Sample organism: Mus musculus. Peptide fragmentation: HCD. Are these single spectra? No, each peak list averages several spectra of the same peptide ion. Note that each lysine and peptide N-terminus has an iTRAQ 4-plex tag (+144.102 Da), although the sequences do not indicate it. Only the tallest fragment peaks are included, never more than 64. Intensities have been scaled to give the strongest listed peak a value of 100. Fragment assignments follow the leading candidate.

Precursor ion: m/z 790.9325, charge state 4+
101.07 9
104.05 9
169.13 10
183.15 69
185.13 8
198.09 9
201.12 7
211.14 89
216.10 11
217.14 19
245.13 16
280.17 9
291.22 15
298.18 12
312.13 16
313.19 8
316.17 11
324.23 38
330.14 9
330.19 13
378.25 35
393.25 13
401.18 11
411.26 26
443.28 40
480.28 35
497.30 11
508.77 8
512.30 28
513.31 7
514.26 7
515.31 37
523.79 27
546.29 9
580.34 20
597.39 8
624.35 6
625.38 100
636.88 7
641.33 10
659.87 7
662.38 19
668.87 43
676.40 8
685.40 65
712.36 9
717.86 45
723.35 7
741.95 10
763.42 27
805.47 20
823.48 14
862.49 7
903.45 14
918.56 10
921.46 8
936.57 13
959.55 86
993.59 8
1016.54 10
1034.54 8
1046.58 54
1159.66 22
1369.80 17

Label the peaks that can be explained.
[(291.22, "y1"), (378.25, "y2"), (515.31, "y3"), (662.38, "y4"), (763.42, "y5"), (862.49, "y6"), (959.55, "y7"), (480.28, "y7²⁺"), (1046.58, "y8"), (523.79, "y8²⁺"), (1159.66, "y9"), (580.34, "y9²⁺"), (636.88, "y10²⁺"), (1369.80, "y11"), (685.40, "y11²⁺"), (741.95, "y12²⁺"), (330.19, "b2"), (443.28, "b3"), (723.35, "b5"), (921.46, "b7"), (1034.54, "b8"), (497.30, "y3-H2O"), (676.40, "y11-H2O²⁺"), (512.30, "b4-H3PO4"), (625.38, "b5-H3PO4"), (823.48, "b7-H3PO4"), (903.45, "b7-H2O"), (936.57, "b8-H3PO4"), (1016.54, "b8-H2O"), (993.59, "b9-H3PO4"), (183.15, "internal LP-CO"), (185.13, "internal AI"), (198.09, "internal SQ-H2O"), (201.12, "internal LS"), (211.14, "internal LP"), (216.10, "internal SQ"), (217.14, "internal LM-CO"), (245.13, "internal LM"), (280.17, "internal LSP-H2O"), (298.18, "internal LSP"), (313.19, "internal QAL"), (316.17, "internal ALM"), (324.23, "internal LPL"), (330.14, "internal GGSQ"), (411.26, "internal PLLS"), (101.07, "immonium Q"), (104.05, "immonium M"), (513.31, "b4-H3PO4 M+1")]

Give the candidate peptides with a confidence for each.
NAIS(+79.97)LPTIGGSQALMLPLLSPVTFHSK - 0.99

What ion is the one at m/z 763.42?
At m/z 763.42: y5, corresponding to the last 5 residues (TFHSK), charge 1+.